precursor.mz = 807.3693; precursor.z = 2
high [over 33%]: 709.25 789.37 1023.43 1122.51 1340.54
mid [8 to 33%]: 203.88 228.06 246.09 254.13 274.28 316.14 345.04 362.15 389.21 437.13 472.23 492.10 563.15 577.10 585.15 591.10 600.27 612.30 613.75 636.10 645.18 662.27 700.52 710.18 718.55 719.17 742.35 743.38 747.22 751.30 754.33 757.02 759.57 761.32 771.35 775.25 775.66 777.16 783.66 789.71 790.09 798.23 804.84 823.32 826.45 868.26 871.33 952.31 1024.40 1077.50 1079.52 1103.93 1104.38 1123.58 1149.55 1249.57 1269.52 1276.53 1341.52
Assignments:
y3: 362.15
y5: 612.30
y6: 709.25
y7: 823.32
y8: 952.31
y9: 1023.43
y10: 1122.51
y11: 1269.52
y12: 1340.54
b3: 345.04
b4: 492.10
b5: 591.10
b6: 662.27
a2: 246.09
a5: 563.15
p-H2O++: 798.23
y6 13C: 710.18
y9 13C: 1024.40
y10 13C: 1123.58
y12 13C: 1341.52
Plausible peptides:
1. LC(+57.02)AM(+15.99)VAENPSYNTK: 0.99
Modifications: carbamidomethylation on C2 and oxidation on M4; Molecular formula: C67H108N18O24S2; Error: +0.9 ppm; Matched intensity: 44%; Taxon: Mus musculus; Precursor neutral mass: 1612.724 Da

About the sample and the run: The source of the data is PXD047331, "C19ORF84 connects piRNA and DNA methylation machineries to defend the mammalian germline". The sample was obtained from Mus musculus. The digestion used trypsin. The instrument was Orbitrap Fusion Lumos, and the fragmentation method was HCD. Fragment masses are of low resolution, good to about 0.5 m/z.